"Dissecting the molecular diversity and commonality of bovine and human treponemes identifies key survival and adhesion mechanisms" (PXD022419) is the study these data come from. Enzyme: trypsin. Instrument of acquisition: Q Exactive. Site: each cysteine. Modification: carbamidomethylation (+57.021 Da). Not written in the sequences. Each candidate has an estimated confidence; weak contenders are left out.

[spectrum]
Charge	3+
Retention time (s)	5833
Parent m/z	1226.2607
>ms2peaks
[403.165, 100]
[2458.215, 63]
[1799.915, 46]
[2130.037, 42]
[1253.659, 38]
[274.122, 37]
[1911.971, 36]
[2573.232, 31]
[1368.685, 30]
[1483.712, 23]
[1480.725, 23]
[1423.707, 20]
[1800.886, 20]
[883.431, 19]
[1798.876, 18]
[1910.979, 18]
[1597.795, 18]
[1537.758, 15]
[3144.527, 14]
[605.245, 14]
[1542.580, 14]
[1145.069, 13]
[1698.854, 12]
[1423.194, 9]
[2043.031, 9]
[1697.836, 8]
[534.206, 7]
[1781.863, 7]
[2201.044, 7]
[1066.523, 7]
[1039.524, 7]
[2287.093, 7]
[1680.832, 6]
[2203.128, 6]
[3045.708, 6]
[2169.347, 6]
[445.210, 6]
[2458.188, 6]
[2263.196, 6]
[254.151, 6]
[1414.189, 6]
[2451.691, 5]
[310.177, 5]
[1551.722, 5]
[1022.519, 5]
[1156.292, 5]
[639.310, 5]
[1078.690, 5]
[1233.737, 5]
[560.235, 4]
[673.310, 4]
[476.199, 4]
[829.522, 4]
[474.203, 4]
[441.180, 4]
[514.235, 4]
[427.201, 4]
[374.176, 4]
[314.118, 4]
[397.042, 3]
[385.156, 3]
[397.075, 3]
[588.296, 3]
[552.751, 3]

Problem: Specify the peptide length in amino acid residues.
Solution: Length: 33 residues.

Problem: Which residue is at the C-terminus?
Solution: Lysine, written K.

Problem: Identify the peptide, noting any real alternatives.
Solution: CLEMALDGTLDGLSASMITTLDDTLRPFSQNYK
Confidence: 99%

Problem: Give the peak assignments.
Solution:
274.122 → b2
310.177 → y2
374.176 → int LEM
385.156 → b3-H2O
403.165 → b3
445.210 → int LEMA
534.206 → b4
605.245 → b5
639.310 → y5
883.431 → y7
1022.519 → y8-NH3
1039.524 → y8
1253.659 → y10
1368.685 → y11
1414.189 → y26-NH3^2+
1483.712 → y12
1680.832 → y14-NH3
1697.836 → y14
1698.854 → y14 M+1
1781.863 → y15-NH3
1798.876 → y15
1911.971 → y16
2043.031 → y17
2130.037 → y18
2458.215 → y22
2573.232 → y23